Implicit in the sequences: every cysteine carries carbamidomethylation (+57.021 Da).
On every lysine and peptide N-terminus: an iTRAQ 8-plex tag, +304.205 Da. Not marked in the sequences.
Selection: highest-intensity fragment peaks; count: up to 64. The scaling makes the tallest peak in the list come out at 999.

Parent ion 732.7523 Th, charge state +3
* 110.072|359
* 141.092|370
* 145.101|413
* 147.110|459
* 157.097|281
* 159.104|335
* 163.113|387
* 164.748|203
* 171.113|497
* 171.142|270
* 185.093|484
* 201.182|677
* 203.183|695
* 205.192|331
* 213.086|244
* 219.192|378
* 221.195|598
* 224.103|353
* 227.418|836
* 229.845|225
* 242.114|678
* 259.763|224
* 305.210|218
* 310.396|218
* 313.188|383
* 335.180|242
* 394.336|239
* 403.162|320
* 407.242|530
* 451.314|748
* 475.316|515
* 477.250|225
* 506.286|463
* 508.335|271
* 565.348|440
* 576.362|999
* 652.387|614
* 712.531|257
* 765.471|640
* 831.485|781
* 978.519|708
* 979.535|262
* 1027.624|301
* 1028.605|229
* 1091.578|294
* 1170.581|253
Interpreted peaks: internal PSG-H2O (224.10) | internal PSG (242.11) | tag ion (305.21) | internal PTGM[+15.9949] (403.16) | y1 (451.31) | b2 (475.32) | y2 (508.34) | b3 (576.36) | y4 (652.39) | y5 (765.47) | b6 (831.49) | b7 (978.52)
Possible peptides:
1. GLTPTGM[+15.9949]LPSGVLSGGK [near certain, 99%]
Elemental formula: C82[13C]14H166N24[15N]2O29S | Error: -4.3 ppm | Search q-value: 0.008 | Observed mass: 2195.235 Da | Residues whose order the peaks leave open: G1-L2, P4-G6, L8-V12, S14-G15

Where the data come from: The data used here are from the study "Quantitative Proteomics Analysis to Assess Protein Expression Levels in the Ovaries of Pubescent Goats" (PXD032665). The sample material stems from Capra hircus. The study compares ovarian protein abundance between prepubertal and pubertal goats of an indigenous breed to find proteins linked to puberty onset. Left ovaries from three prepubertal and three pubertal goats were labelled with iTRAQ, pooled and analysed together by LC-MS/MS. The sample: strain: Anhui white goat; material: ovary; itraq mix: prepubertal and pubertal ovaries. The protein sample was treated with trypsin for digestion. Acquisition was done on Q Exactive HF.